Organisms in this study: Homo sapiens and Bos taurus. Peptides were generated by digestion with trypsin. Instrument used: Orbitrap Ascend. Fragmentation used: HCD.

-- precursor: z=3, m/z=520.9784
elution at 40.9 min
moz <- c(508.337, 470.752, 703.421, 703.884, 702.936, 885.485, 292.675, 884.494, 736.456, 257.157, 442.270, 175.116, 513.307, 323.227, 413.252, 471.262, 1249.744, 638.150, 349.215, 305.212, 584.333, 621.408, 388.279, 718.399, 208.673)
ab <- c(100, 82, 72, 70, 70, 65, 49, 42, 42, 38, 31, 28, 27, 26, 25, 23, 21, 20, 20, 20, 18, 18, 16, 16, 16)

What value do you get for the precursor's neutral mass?
Taking the proton mass 1.00728 off the m/z and then multiplying by 3 gives 1559.913 Da.

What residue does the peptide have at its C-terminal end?
Lysine, i.e. K.

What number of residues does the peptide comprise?
A total of 9 residues.

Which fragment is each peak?
m/z 257.16: b2^2
m/z 292.68: b3^2
m/z 305.21: intact tag
m/z 349.22: b4^2
m/z 442.27: b1
m/z 508.34: y2
m/z 513.31: b2
m/z 736.46: y4

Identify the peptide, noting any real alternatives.
(+304.21)-HAALQDIGK(+304.21) (99%)